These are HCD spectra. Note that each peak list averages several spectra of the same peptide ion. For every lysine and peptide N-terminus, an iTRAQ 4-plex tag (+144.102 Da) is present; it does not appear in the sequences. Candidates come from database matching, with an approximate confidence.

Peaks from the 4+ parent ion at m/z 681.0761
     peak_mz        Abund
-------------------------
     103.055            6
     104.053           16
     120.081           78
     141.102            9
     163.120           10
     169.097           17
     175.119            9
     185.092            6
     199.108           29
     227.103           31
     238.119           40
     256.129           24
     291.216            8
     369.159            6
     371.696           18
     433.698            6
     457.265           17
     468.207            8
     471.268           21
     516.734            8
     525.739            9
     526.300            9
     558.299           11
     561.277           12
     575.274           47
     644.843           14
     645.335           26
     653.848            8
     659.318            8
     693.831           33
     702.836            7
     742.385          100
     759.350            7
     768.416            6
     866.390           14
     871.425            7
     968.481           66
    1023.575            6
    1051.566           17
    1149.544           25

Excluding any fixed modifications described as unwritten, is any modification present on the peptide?
Yes, the peptide is modified: phosphorylation on S3.

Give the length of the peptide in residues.
Residues: 25.

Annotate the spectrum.
742.385 y8, 120.081 imm(F), 968.481 y10, 575.274 b9++, 238.119 PAS-H2O internal, 693.831 b12-H2O++, 227.103 PE internal, 199.108 PE-CO internal, 645.335 y7, 1149.544 b9, 256.129 PAS internal, 471.268 y5, 371.696 y8++, 457.265 b3-H3PO4, 169.097 PA internal, 1051.566 b9-H3PO4, 104.053 imm(M), 866.390 b6, 558.299 y6, 525.739 b8++, 141.102 PA-CO internal, 175.119 y1, 653.848 b12-H3PO4++, 516.734 b8-H2O++, 468.207 b7-H2O++, 659.318 b11++, 702.836 b12++, 759.350 b13-H2O++, 871.425 y9, 768.416 b6-H3PO4, 433.698 b6++, 185.092 SP internal

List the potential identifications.
SRS(+79.97)PVDSPVPASMFAPEPSSPGAAR, highly likely; else S(+79.97)RSPVDSPVPASMFAPEPSSPGAAR, less likely
The fragments leave the site open.

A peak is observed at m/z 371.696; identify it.
m/z: 371.696 | Ion: y8++ | Description: the last 8 residues (PSSPGAAR), charge 2+

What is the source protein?
GTP-binding protein 1 (Gtpbp1, O08582), residues 6 to 30.

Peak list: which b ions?
b6, b8, b9, b11 and b12.

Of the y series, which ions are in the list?
y1, y5, y6, y7, y8, y9 and y10.